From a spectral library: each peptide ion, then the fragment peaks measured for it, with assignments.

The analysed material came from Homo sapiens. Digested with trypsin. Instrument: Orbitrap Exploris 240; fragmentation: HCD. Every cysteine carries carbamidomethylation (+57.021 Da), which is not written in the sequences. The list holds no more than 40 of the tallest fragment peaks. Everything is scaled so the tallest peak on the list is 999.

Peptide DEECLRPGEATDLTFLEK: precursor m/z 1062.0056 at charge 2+
240.13 194
245.08 209 b2
249.12 163 internal-TF
258.15 742 y2-18
261.16 163 internal-FL
276.15 674 y2
374.12 190 b3
389.24 773 y3
536.31 509 y4
571.23 269 internal-PGEATD
637.36 345 y5
687.29 152 b12(2+)
744.33 180
750.45 301 y6
767.35 204
785.35 518 b14-18(2+)
794.35 362 b14(2+)
803.34 968 b6
1004.49 301 y17(2+)
1052.99 225 precursor-18(2+)
1053.50 304 precursor-17(2+)
1053.98 356
1086.44 200 b9
1258.54 183 b11
1320.65 294 y12
1373.57 999 b12
1486.66 357 b13
1487.64 164
1569.67 310 b14-18
1587.70 436 b14
1706.79 301
1707.73 291
1708.77 167
1734.80 509 b15
1819.83 203
1820.83 257
1847.86 366 b16
1848.85 500
1976.86 218 b17
1977.90 420
Conf.: 0.99

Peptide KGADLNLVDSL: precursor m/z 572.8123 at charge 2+
120.08 999
129.10 334
132.10 303 y1
136.08 311
143.12 148
147.11 237
159.09 131
165.10 129
173.13 186
175.12 269
199.18 667
201.12 137 y2-18
203.07 198
215.14 724
217.14 188
219.13 371 y2
227.18 675
240.10 127
243.13 344
257.16 140 b3
258.15 167
275.17 221
358.16 323
388.26 194
389.21 125
496.28 148
582.29 127 b6-17
599.31 262 b6
602.39 155
673.42 173
674.34 466
695.37 123 b7-17
712.40 399 b7
787.42 242
811.46 144 b8
868.37 180
890.44 194
901.55 247
918.47 332
926.50 220 b9
Conf.: 0.99